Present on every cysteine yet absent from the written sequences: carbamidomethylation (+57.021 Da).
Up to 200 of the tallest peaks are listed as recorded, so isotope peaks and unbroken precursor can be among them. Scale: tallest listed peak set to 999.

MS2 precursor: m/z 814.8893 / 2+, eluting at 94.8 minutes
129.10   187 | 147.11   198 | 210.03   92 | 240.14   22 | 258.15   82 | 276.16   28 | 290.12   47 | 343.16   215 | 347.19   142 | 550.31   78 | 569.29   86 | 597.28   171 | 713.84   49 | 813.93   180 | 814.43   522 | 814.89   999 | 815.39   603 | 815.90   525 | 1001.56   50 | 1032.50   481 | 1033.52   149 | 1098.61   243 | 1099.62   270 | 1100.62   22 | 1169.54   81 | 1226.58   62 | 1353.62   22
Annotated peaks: y1 147.11 | y2 276.16 | y3 347.19 | y9 1032.50 | y11 1226.58 | b3 290.12 | b6 597.28 | b13 1353.62 | y1-H2O 129.10 | y2-H2O 258.15 | a6 569.29 | precursor++ 814.89
ID: MASIGHPNETMLAEK (prob. 0.99)
Modified residues: none; Calculated monoisotopic mass: 1627.7698 Da; Protein: cyclic-guanylate-specific phosphodiesterase (PP_0914, Q88PD6); Protein positions: 96-110; Protein's organism: Pseudomonas putida; Measured neutral mass: 1627.764 Da; Order taken from the database: M1-S3, G5-H6, P7-L12

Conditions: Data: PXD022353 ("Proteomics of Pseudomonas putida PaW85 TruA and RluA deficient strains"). The material is from Pseudomonas putida KT2440. Recorded for this sample: strain: PaW85 (KT2440 isogenic); material: whole cells; genotype: truA deletion; medium: M9 glucose + casamino acids; time: mid-log phase. The peptides result from digestion with trypsin. Which instrument? LTQ Orbitrap XL.